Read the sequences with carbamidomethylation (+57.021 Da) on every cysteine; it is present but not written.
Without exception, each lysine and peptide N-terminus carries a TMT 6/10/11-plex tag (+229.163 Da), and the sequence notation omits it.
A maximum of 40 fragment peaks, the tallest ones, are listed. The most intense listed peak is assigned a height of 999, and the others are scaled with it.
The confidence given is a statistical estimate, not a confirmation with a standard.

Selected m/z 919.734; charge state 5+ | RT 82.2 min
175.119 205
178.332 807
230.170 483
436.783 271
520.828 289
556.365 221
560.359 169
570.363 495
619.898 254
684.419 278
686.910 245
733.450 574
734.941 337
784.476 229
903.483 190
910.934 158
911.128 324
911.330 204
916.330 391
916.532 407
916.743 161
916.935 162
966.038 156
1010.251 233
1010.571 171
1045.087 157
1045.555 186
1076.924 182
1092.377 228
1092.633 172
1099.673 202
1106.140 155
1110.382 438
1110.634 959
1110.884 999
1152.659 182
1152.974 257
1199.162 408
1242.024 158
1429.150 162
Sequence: TSPKPAVVETVTTAKPQQIQALMDEVTKQGNIVR
Probability correct: 90%
Next best: none
Molecular formula: C191[13C]16H353N49[15N]4O60S | Calculated mass: 4593.6339 Da | Explained intensity: 44% | Taxon: Homo sapiens | Observed mass: 4593.634 Da | Residues the ladder does not order: T1-K4, P5-A6, T12-K15, P16-I19, Q20-D24, E25-V33
Peak labels:
175.119 y1
230.170 whole tag
436.783 b4 2+
520.828 b6 2+
570.363 b7 2+
619.898 b8 2+
684.419 b9 2+
686.910 y10 2+
733.450 b15 3+
734.941 b10 2+
784.476 b11 2+
916.330 p-NH3 5+
916.532 p-NH3 5+ M+1
966.038 y15 2+
1099.673 b15 2+
1152.659 y27 3+
1199.162 y19 2+

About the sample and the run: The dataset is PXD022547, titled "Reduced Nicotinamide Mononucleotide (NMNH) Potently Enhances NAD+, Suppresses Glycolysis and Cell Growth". Derived from Homo sapiens. Sample details: material: cultured cells. The peptides come from proteins digested with trypsin. Fragmentation was carried out by HCD, with Orbitrap Fusion Lumos as the instrument.